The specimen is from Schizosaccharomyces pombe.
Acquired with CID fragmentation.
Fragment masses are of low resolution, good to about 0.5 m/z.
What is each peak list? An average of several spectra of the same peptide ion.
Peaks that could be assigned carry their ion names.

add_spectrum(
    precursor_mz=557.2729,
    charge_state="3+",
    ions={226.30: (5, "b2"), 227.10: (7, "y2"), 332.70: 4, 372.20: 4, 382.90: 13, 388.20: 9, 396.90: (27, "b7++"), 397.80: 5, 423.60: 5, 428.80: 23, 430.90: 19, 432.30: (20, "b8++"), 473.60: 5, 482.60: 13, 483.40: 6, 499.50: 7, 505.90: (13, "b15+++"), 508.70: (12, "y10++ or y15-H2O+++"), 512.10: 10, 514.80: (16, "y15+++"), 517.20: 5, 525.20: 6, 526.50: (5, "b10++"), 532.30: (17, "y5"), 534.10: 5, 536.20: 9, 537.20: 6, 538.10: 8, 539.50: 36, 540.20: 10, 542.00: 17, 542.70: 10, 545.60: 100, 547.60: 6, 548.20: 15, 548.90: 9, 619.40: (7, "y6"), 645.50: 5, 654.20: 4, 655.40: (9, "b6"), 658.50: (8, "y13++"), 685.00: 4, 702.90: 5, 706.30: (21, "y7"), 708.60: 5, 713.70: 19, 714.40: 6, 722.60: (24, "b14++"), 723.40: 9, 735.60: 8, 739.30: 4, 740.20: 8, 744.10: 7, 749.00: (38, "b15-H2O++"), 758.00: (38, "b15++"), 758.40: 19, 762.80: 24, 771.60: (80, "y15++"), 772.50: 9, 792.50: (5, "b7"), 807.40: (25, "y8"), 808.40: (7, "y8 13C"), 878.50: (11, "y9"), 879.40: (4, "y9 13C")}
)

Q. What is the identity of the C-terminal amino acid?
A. Histidine (H)

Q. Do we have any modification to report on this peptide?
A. None.

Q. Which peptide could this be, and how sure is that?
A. KPETQAHATSSPAHAH (prob. 99%)